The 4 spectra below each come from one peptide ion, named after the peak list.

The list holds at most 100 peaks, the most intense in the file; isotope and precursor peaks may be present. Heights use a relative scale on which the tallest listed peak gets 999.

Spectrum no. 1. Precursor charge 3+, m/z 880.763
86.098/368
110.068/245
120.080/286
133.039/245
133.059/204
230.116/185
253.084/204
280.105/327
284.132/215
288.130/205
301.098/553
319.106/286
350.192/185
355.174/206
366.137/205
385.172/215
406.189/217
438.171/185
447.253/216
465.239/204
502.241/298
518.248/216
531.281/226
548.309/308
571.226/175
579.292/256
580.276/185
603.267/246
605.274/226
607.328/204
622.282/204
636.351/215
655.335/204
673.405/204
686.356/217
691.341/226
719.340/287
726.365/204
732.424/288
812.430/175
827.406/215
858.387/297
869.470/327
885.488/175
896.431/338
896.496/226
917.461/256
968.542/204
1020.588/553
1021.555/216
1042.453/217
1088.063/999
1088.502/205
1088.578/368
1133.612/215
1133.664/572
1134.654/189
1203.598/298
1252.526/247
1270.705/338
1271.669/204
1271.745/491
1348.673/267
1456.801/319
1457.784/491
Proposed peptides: {"ASC(cam)FPSSFSNVWHLYALASVLQR": "90%"}
Molecular formula: C121H178N32O33S; Protein match: Vertnin (VRTN, Q9H8Y1); Protein's organism: Homo sapiens; Order taken from the database: A1-C3, P5-V11, Y15-L17, A18-R23
Marked peaks:
| m/z | ion |
|---|---|
| 86.098 | imm(L/I) |
| 110.068 | imm(H) |
| 120.080 | imm(F) |
| 301.098 | b(3)-H2O |
| 319.106 | b(3) |
| 673.405 | y(6) |
| 1020.588 | y(9) |
| 1088.063 | y(19)^2+ |
| 1133.664 | y(10) |
| 1270.705 | y(11) |
| 1456.801 | y(12) |

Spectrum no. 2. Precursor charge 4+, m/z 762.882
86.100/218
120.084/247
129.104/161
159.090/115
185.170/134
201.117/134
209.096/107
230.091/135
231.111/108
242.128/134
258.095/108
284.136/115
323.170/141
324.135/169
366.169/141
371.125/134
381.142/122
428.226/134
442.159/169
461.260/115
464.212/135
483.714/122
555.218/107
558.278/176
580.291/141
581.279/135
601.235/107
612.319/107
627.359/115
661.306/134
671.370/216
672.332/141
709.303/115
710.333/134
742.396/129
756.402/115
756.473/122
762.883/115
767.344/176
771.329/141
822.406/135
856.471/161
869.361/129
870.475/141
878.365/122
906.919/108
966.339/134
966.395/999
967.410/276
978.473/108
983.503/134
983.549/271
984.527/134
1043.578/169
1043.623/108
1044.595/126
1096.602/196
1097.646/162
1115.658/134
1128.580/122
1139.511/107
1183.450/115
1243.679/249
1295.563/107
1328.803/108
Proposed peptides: {"RC(cam)LQILAAGLFLPGSVGITDPC(cam)ESGNFR": "90%"}
Molecular formula: C133H214N38O40S2; Protein match: Interleukin enhancer-binding factor 2 (ILF2, Q12905); Protein's organism: Homo sapiens; Order taken from the database: R1-Q4, L6-G9, L10-F11, L12-G17, I18-D20, C22-E23, S24-R28
Marked peaks:
| m/z | ion |
|---|---|
| 120.084 | imm(F) |
| 483.714 | y(8)^2+ |
| 558.278 | b(4) |
| 580.291 | y(5) |
| 671.370 | b(5) |
| 869.361 | y(7) |
| 966.395 | y(8) |
| 983.549 | b(9) |
| 1243.679 | b(11) |
| 1295.563 | y(11) |

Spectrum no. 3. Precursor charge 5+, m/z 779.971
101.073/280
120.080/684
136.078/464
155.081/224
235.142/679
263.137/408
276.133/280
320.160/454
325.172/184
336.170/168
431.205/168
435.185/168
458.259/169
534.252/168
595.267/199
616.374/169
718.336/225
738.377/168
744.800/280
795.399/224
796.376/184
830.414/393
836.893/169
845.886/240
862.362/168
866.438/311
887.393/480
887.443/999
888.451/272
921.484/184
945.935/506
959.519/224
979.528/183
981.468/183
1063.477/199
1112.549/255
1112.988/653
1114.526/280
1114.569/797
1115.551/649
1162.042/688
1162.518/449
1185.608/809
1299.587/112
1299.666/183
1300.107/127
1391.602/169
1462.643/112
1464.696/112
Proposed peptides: {"VYAEADSQESADHLAHEVSLAVFQLAGGIGERPQPGF": "90%"}
Molecular formula: C172H259N47O57; Protein match: Phosphoacetylglucosamine mutase (PGM3, O95394); Protein's organism: Homo sapiens; Order taken from the database: V1-Y2, A3-A5, D6-L20, A21-V22, F23-Q24, G27-I29, E31-Q34, P35-F37
Marked peaks:
| m/z | ion |
|---|---|
| 120.080 | imm(F) |
| 136.078 | imm(Y) |
| 155.081 | int. PG |
| 235.142 | a(2) |
| 263.137 | b(2) |
| 276.133 | int. FQ |
| 320.160 | y(3) |
| 435.185 | int. YAEA |
| 534.252 | b(5) |
| 718.336 | b(20)^3+ |
| 830.414 | y(7) |
| 887.443 | y(8) |
| 888.451 | y(8) isotope |
| 1114.569 | y(11) |
| 1162.042 | b(22)^2+ |
| 1185.608 | y(12) |
| 1299.587 | b(24)^2+ |

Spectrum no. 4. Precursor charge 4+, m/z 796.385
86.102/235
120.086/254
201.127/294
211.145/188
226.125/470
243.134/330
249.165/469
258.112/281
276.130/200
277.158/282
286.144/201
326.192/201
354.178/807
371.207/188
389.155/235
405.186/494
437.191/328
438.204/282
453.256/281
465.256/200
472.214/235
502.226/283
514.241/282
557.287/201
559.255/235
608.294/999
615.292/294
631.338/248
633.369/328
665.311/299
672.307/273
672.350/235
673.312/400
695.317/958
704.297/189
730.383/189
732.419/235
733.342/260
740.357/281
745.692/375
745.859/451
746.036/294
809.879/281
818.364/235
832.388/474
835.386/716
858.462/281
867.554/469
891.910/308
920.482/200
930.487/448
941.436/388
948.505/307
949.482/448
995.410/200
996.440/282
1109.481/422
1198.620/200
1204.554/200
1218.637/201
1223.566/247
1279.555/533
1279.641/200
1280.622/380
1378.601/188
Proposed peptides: {"IYLC(cam)DIGIPQQVFQEVGINYHSPFGC(cam)K": "90%"}
Molecular formula: C145H216N36O41S2; Protein match: Enhancer of mRNA-decapping protein 3 (EDC3, Q96F86); Protein's organism: Homo sapiens; Order taken from the database: I1-Y2, L3-G7, P9-Q11, F13-I18, N19-Y20, P23-K27
Marked peaks:
| m/z | ion |
|---|---|
| 277.158 | b(2) |
| 354.178 | int. PQQ |
| 608.294 | y(5) |
| 695.317 | y(6) |
| 745.692 | y(19)^3+ |
| 809.879 | y(14)-NH3^2+ |
| 832.388 | y(7) |
| 835.386 | b(7) |
| 891.910 | y(15)^2+ |
| 930.487 | b(8)-H2O |
| 941.436 | y(16)^2+ |
| 1109.481 | y(9) |
| 1204.554 | y(10)-H2O |
| 1279.641 | b(22)-NH3^2+ |

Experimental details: The biological material was derived from Homo sapiens. One-shot shotgun proteome profiling of a human induced pluripotent stem cell line without prefractionation, using a long monolithic silica C18 capillary column and a long gradient. Measurements were made in triplicate to build a customised protein database. Digestion of the proteins employed trypsin. The mass spectrometer was TripleTOF 5600.